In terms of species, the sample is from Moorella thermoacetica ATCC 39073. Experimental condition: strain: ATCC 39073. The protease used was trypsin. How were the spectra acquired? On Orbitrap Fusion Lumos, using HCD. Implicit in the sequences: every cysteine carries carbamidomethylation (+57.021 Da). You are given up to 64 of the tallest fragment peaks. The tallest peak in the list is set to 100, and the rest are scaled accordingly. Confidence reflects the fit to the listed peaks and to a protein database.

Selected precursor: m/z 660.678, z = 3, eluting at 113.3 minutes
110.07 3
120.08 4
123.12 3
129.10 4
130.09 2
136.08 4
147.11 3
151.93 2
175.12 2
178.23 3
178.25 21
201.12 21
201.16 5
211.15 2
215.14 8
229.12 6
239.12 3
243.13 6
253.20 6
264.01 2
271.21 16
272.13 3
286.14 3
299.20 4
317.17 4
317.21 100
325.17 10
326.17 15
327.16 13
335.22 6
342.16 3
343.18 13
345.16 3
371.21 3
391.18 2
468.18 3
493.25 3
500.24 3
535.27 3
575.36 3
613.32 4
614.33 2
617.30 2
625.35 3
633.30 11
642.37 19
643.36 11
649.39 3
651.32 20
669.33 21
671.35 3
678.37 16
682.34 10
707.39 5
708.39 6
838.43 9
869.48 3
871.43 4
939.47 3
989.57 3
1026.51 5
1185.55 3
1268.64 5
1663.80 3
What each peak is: 201.12: a2 | 682.34: y6 | 838.43: y8 | 229.12: b2 | 1026.51: y10 | 1268.64: y12 | 120.08: imm F | 129.10: y1-H2O | 613.32: b6 | 939.47: y9 | 147.11: y1 | 535.27: y5 | 286.14: b3 | 500.24: b5 | 130.09: y1-NH3
Peptide call: DLGVDIVIESTGVFTDATK [99%]
PTMs: none | Molecular formula: C87H142N20O32 | Explained intensity: 18% | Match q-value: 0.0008 | Protein match: Glyceraldehyde-3-phosphate dehydrogenase (Moth_0262, Q2RLU2) | Taxon: Moorella thermoacetica | Neutral mass: 1979.012 Da | Order not shown by the fragments: D1-L2, V4-D5, I8-E9, G12-V13, T15-T18